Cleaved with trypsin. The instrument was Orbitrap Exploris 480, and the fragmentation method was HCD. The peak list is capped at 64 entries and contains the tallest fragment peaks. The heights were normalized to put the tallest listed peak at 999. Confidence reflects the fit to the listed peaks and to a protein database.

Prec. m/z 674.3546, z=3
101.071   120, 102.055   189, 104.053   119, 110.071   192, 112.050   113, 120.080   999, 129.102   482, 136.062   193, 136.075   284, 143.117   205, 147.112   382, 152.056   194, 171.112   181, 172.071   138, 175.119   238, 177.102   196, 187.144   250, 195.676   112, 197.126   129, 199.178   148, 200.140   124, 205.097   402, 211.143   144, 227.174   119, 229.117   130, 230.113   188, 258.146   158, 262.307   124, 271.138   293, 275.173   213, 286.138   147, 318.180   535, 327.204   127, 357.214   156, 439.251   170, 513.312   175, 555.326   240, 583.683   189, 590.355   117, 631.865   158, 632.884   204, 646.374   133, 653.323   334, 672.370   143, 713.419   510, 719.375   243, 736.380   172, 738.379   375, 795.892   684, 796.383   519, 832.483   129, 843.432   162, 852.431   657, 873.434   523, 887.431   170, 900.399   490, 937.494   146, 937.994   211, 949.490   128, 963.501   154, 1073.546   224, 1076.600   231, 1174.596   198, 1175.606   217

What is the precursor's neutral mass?
Evaluating 3 × (m/z − 1.00728) gives 2020.042 Da.

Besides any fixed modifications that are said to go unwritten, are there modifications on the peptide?
No, none to report.

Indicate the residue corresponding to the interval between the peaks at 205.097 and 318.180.
Observed difference: 113.083. Matching residue: leucine or isoleucine (L/I). Residue mass: 113.084.

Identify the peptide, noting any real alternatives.
FGILDGLMTTVHSTTATQK
Confidence: 90%
Alternative assignments: -

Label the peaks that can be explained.
101.071  imm Q
104.053  imm M
110.071  imm H
120.080  imm F
129.102  y1-H2O
143.117  int(GI-CO)
147.112  y1
171.112  int(GI)
177.102  a2
199.178  int(IL-CO)
205.097  b2
227.174  int(IL)
229.117  int(LD)
230.113  int(TQ)
258.146  y2-NH3
275.173  y2
286.138  int(LDG)
318.180  b3
653.323  y12++
736.380  y7
738.379  y14++
795.892  y15++
843.432  y16-H2O++
852.431  y16++
873.434  y8
937.494  y18++
937.994  y18++ M+1
1073.546  y10
1174.596  y11
1175.606  y11 M+1

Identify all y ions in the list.
y1, y2, y7, y8, y10, y11, y12, y14, y15, y16 and y18.

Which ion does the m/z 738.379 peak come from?
Peak m/z 738.379 -> y14++: the last 14 residues (GLMTTVHSTTATQK), charge 2+.